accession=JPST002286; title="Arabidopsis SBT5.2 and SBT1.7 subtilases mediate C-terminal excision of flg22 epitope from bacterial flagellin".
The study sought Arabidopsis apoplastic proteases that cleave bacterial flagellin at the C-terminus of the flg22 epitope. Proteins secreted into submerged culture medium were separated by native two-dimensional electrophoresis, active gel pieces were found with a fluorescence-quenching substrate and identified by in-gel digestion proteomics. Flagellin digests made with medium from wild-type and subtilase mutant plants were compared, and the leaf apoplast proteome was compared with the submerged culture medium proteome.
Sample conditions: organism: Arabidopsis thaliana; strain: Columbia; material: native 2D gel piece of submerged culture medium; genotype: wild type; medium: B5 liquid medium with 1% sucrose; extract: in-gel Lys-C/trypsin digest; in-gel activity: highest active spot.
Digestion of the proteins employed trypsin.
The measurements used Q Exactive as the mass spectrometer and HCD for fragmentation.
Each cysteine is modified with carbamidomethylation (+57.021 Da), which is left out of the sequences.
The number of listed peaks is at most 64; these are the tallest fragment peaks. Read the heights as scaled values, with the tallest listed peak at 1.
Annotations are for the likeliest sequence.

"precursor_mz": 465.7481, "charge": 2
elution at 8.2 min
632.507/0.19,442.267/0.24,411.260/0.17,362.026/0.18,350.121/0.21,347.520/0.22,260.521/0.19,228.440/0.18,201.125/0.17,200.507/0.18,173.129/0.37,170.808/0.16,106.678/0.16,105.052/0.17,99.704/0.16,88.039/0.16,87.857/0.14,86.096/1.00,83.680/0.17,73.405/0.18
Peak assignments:
442.267	y4
201.125	b2
173.129	a2
86.096	imm(L/I)
Peptide: LSSSNPTPK, probability 0.90
Elemental formula: C39H67N11O15
Explained intensity: 39%
Cleavages seen: 2 of 8
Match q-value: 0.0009
Precursor neutral mass: 929.482 Da